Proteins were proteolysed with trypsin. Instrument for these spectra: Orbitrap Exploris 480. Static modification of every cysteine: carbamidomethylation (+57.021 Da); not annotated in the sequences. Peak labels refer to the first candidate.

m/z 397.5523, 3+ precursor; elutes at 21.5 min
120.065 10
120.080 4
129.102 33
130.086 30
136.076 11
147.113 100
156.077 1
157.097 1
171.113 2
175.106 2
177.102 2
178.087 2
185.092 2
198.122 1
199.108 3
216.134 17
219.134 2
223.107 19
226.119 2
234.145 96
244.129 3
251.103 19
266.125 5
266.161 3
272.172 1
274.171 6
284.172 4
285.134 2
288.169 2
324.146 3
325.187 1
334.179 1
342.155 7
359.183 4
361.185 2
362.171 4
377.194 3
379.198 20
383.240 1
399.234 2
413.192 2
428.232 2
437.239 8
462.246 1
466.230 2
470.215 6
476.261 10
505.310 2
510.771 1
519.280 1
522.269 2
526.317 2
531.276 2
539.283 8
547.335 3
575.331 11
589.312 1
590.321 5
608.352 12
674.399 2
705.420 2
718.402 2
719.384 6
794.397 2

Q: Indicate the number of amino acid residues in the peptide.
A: A total of 10 residues.

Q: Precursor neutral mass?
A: Mass (neutral) 1189.635 Da, computed as (m/z − 1.00728) × 3.

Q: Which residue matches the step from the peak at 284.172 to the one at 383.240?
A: They sit 99.068 apart, and that matches valine (V) (residue mass 99.068).

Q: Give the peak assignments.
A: {"147.113": "y1+", "284.172": "y2+", "383.240": "y3+", "608.352": "y5+", "437.239": "y7++", "510.771": "y8++", "539.283": "y9++", "171.113": "b2+", "129.102": "y1-H2O+", "130.086": "y1-NH3+", "266.161": "y2-H2O+", "719.384": "y6-NH3+", "325.187": "int. PQV", "342.155": "int. GFH", "413.192": "int. FHQ", "462.246": "int. PQVH", "470.215": "int. GFHQ", "120.080": "immonium F"}

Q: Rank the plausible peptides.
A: IGFHQPQVHK, confident, 99%

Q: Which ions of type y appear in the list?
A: y1, y2, y3, y5, y7, y8 and y9.